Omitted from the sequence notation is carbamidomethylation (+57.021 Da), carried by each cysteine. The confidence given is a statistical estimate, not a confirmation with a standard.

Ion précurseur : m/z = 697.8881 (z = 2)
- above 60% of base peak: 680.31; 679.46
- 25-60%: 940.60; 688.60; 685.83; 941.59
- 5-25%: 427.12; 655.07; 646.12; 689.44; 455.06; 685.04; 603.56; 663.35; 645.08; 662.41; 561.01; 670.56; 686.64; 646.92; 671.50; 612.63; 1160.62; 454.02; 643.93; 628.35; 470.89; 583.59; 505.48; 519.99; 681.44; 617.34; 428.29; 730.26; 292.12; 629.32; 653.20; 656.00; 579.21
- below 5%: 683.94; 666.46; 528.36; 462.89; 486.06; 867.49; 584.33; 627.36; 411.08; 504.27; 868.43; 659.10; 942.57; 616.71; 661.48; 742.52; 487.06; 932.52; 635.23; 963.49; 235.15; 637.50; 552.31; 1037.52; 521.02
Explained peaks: y4 (504.27), y5 +L (617.34), y6 +L (730.26), y8 +PL (940.60), y8++ (470.89), y10 +GY (1160.62), b2 +YA (235.15), b3 +G (292.12), b4 +Y (455.06), a4 (427.12), parent-H2O++ (688.60), y8 iso1 (941.59)
What it could be:
#1 YAGYPLLLDTIR	99%
Modifications: none
Calculated mass: 1393.7606 Da
Precursor mass error: +0.8 ppm
Explained intensity: 27%
Bonds covered: 6 of 11
Protein: J domain-containing protein (CHLRE_12g486209v5, A0A2K3D2F1)
Taxon: Chlamydomonas reinhardtii
Precursor neutral mass: 1393.762 Da

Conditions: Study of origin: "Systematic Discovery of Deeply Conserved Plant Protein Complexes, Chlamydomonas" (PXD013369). Species of origin: Chlamydomonas reinhardtii. Recorded for this sample: run type: fraction series; strain: UTEX 2337 (cell wall-less); material: whole cells; extract: nuclear extract (CelLytic PN kit); method: size exclusion fractionation (BioSep-SEC-s4000), Orbitrap Fusion; fraction: 14. The proteins had been digested by trypsin. Fragment tolerance: 0.5 m/z.